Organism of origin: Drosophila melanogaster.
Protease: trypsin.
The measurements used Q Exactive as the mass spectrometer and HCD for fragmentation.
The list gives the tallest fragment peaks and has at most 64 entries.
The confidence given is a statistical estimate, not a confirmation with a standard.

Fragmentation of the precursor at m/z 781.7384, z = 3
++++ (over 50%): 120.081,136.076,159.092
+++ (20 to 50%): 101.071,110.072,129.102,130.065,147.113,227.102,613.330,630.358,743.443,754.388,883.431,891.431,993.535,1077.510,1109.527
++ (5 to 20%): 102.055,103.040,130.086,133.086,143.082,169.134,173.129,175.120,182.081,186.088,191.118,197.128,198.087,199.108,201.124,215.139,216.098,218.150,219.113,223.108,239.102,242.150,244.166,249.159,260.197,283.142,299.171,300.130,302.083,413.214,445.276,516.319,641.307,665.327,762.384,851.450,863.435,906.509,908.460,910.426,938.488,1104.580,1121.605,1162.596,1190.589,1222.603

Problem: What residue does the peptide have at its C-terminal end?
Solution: Lysine (K)

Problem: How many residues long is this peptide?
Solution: It has 21 residues.

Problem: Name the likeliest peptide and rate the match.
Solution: FAGIDHIEPEIQSYINANLAK, very strong

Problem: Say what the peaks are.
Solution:
147.113 y1 +K
218.150 y2 +A
445.276 y4 +NL
516.319 y5 +A
630.358 y6 +N
743.443 y7 +I
906.509 y8 +Y
993.535 y9 +S
1121.605 y10 +Q
219.113 b2 +FA
641.307 b6
754.388 b7 +I
883.431 b8 +E
1109.527 b10 +PE
1222.603 b11 +I
129.102 y1-18
130.086 y1-17
201.124 y2-17
613.330 y6-17
191.118 a2
186.088 internal NA
198.087 internal QS-18
199.108 internal EP-28
216.098 internal QS
227.102 internal EP
242.150 internal IQ
299.171 internal INA
300.130 internal NAN
413.214 internal INAN
101.071 immonium Q
102.055 immonium E
110.072 immonium H
120.081 immonium F
136.076 immonium Y